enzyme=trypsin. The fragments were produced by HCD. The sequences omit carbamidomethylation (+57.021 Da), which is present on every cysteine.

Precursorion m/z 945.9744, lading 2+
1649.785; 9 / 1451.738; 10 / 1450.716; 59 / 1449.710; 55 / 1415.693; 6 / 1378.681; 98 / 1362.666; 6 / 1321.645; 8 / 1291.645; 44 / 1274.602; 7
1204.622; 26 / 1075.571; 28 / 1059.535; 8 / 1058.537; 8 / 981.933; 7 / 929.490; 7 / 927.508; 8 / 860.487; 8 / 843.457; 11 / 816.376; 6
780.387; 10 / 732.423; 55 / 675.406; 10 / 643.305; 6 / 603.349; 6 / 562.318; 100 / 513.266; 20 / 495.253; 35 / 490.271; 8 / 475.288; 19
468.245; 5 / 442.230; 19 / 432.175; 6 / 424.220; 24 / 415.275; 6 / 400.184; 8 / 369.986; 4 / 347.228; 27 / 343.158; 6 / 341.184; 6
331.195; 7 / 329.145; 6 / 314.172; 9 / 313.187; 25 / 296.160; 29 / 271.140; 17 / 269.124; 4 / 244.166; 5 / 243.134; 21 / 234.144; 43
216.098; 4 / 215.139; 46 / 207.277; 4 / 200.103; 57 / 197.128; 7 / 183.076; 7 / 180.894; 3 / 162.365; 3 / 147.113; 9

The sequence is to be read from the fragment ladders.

The precursor's neutral mass is 1889.934 Da, given m/z 945.9744 and charge 2+.

y ions read from the C-terminal end; the starting point is water plus a proton (19.018):
y1 147.113: +128.095 = K
y2 234.144: +87.031 = S
y3 347.228: +113.084 = L/I
y4 475.288: +128.060 = Q
y5 562.318: +87.030 = S
y6 675.406: +113.088 = L/I
y7 732.423: +57.017 = G
y8 860.487: +128.064 = Q
y10 1075.571: +215.084 = a gap that fits N + T, or Q + S (order open)
y11 1204.622: +129.051 = E
y12 1291.645: +87.023 = S
y13 1378.681: +87.036 = S
y14 1449.710: +71.029 = A
Subtract the last y ion from the whole peptide (MH+): 441.23 = an unresolved gap

b ions: N-terminus first, starting mass one proton (1.007):
b2 243.134: +242.127 = a gap that fits E + L/I, or K + N (order open)
b3 314.172: +71.038 = A
b4 442.230: +128.058 = Q
b5 513.266: +71.036 = A
b 816.376: +303.110 = an unresolved gap

Combined: [gap 242.127]AQASSE[gap 215.084]QGLSQLSK. These steps give only the mass of each gap. L stands for leucine or isoleucine, which have the same mass.

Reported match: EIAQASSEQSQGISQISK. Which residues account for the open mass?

Gap 242.127 -> EI (242.127)
Gap 215.084 -> QS (215.091)
Total: 1889.933 Da calculated, 1889.934 Da from the precursor.

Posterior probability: 99%
Assignments:
147.113 y1+
234.144 y2+
347.228 y3+
475.288 y4+
562.318 y5+
675.406 y6+
732.423 y7+
860.487 y8+
1075.571 y10+
1204.622 y11+
1291.645 y12+
1378.681 y13+
1449.710 y14+
243.134 b2+
314.172 b3+
442.230 b4+
513.266 b5+
816.376 b8+
843.457 y8-NH3+
929.490 y9-H2O+
1058.537 y10-NH3+
1274.602 y12-NH3+
780.387 y15-H2O++
296.160 b3-H2O+
424.220 b4-H2O+
495.253 b5-H2O+
215.139 a2+
200.103 int. AQ
216.098 int. QS
271.140 int. AQA
313.187 int. IAQ
432.175 int. SSEQ
1059.535 y10-NH3+ isotope
1450.716 y14+ isotope